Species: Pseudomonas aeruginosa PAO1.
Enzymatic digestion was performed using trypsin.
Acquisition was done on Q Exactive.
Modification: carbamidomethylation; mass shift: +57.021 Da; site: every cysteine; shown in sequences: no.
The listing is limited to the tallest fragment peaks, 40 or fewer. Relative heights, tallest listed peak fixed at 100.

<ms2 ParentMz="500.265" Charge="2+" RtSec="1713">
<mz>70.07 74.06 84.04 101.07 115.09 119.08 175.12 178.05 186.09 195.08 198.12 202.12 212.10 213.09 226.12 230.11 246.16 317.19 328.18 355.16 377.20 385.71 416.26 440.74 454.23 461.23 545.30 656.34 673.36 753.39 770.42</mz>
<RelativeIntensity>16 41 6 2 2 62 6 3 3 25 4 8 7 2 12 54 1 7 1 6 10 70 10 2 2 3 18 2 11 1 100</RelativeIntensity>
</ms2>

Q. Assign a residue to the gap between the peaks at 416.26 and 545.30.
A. Gap 129.04: glutamate (E), residue mass 129.04.

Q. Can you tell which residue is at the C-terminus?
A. The residue is arginine (R).

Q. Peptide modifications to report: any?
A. No, nothing to report.

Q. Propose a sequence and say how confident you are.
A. TQPQEVAAR - 0.99

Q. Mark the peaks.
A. y1 at 175.12; y2 at 246.16; y3 at 317.19; y4 at 416.26; y5 at 545.30; y6 at 673.36; y7 at 770.42; y7++ at 385.71; b2 at 230.11; y6-NH3 at 656.34; y6-H2O++ at 328.18; y7-NH3 at 753.39; y7-NH3++ at 377.20; y8-H2O++ at 440.74; b2-H2O at 212.10; b2-NH3 at 213.09; a1 at 74.06; a2 at 202.12; internal QP-CO at 198.12; internal QP at 226.12; internal PQE at 355.16; internal PQEV at 454.23; immonium P at 70.07; immonium E-H2O at 84.04; immonium Q at 101.07

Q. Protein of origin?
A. Serine--tRNA ligase (serS, Q9I0M6), residues 9 to 17.

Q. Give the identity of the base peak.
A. m/z 770.42 is assigned as y7, that is, the last 7 residues (PQEVAAR), charge 1+.